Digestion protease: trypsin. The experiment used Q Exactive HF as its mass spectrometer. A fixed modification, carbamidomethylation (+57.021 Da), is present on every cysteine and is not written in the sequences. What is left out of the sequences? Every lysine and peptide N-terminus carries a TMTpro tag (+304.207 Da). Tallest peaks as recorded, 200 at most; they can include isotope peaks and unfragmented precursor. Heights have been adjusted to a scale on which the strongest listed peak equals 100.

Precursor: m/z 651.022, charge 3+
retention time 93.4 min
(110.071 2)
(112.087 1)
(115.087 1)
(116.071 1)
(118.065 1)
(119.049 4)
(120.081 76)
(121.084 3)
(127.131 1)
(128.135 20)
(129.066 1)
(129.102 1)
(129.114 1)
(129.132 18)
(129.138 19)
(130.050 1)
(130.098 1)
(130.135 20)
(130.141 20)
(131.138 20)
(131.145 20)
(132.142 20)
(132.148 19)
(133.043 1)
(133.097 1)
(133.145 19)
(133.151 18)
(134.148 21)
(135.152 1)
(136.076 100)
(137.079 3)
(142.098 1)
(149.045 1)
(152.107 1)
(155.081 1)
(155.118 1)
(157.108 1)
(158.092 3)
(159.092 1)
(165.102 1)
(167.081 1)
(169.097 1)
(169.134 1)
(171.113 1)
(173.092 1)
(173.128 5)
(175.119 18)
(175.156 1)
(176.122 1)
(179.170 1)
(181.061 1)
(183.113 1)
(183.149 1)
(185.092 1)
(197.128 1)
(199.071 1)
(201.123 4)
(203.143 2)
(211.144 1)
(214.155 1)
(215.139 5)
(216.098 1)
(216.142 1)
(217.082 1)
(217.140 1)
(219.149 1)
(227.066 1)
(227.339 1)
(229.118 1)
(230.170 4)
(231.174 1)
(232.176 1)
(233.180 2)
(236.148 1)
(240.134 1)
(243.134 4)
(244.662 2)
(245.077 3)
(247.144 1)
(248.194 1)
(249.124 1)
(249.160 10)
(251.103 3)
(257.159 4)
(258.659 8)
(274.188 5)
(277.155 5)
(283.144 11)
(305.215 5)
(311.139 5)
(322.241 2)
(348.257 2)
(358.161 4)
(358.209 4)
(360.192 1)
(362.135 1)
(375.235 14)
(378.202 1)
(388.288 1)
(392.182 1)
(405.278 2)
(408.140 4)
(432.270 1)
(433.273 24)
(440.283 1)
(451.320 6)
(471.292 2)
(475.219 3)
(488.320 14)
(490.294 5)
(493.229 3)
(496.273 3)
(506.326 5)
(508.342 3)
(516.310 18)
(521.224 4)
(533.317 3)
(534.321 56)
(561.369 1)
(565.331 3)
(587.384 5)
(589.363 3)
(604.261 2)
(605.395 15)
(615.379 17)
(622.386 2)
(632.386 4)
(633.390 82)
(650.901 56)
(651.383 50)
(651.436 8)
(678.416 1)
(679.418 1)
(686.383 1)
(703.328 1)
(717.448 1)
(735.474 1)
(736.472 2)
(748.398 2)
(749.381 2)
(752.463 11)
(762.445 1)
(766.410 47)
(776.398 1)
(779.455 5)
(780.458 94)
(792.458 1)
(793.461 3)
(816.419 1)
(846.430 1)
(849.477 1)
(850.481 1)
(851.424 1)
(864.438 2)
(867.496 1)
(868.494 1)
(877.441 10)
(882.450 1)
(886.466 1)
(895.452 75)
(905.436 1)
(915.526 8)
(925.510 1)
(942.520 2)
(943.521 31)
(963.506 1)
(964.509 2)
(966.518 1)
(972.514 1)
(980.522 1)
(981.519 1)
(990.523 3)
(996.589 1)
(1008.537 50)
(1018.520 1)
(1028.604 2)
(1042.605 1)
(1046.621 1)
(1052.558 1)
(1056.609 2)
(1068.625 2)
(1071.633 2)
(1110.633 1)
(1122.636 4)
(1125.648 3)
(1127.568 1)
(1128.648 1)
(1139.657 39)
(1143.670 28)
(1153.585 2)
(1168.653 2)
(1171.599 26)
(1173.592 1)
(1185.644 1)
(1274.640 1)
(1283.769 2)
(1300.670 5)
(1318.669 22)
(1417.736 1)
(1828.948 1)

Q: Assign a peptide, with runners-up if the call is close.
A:
* QTVFYLEDYLTVR, almost certain, 99%

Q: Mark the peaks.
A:
imm. R-NH3 112.087
imm. F 120.081
imm. F isotope 121.084
reporter ion 127.131
reporter ion 128.135
imm. R 129.114
reporter ion 129.132
reporter ion 129.138
reporter ion 130.135
reporter ion 130.141
reporter ion 131.138
reporter ion 131.145
reporter ion 132.142
reporter ion 132.148
reporter ion 133.145
reporter ion 133.151
reporter ion 134.148
reporter ion 135.152
imm. Y 136.076
imm. Y isotope 137.079
y1-H2O 157.108
y1-NH3 158.092
internal TV-CO 173.128
y1 175.119
y1 isotope 176.122
internal TV-H2O 183.113
internal LT-H2O 197.128
internal TV 201.123
internal LT 215.139
internal LT isotope 216.142
internal ED-CO 217.082
internal VF-CO 219.149
internal ED-H2O 227.066
y4-NH3 2+ 236.148
internal LE 243.134
y4 2+ 244.662
internal ED 245.077
internal VF 247.144
internal YL-CO 249.160
y2-NH3 257.159
y2 274.188
internal YL 277.155
internal FY-CO 283.144
cleaved tag 305.215
internal FY 311.139
internal LED 358.161
y3-NH3 358.209
internal YLT-H2O 360.192
y3 375.235
internal YLT 378.202
internal DYL 392.182
a1 405.278
internal EDY 408.140
b1 433.273
y4-NH3 471.292
y4 488.320
internal DYLT 493.229
a2 506.326
b2-H2O 516.310
internal YLED 521.224
b2 534.321
a3 605.395
b3-H2O 615.379
b3 633.390
y6-H2O 748.398
y6-NH3 749.381
a4 752.463
b4-H2O 762.445
y6 766.410
b4 780.458
y7-H2O 877.441
y7 895.452
a5 915.526
b5-H2O 925.510
b5 943.521
y8-H2O 990.523
y8 1008.537
a6 1028.604
b6 1056.609
y9-H2O 1153.585
y9 1171.599
b7 1185.644
b8 1300.670
y10 1318.669
y11 1417.736

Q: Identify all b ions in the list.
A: b1, b2, b3, b4, b5, b6, b7 and b8.

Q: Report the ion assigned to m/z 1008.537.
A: m/z 1008.537 is identified as y8, representing the last 8 residues (LEDYLTVR), charge 1+.